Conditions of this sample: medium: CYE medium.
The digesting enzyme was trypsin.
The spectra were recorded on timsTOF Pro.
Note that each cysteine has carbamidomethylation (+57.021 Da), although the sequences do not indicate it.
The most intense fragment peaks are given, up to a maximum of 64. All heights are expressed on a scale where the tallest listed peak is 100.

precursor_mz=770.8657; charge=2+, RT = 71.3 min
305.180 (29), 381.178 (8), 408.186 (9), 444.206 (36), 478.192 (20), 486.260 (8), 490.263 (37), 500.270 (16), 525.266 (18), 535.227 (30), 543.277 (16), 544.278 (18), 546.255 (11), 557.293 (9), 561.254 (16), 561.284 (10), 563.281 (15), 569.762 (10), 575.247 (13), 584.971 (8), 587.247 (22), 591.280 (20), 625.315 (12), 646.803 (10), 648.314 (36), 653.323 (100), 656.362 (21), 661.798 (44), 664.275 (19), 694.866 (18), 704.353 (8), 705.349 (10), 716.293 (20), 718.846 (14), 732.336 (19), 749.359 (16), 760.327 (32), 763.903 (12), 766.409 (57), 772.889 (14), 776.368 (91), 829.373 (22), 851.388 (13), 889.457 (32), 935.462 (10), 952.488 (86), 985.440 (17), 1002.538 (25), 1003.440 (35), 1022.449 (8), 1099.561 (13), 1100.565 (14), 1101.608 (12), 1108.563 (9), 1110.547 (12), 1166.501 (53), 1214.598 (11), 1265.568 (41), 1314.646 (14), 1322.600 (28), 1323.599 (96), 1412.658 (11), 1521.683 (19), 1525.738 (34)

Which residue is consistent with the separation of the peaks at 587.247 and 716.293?
The peaks are 129.046 apart, matching glutamate (E) with residue mass 129.043.

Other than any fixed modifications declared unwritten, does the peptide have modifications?
No reportable modification.

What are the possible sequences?
DKPMDELSSYVGIS
Conf.: 99%

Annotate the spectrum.
1166.501: b10
661.798: b12^2
1265.568: b11
1003.440: b9
1322.600: b12
829.373: b7
587.247: b5
716.293: b6
625.315: y6

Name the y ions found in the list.
y6.

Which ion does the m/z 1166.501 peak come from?
mz=1166.501; ion=b10; description=the first 10 residues (DKPMDELSSY), charge 1+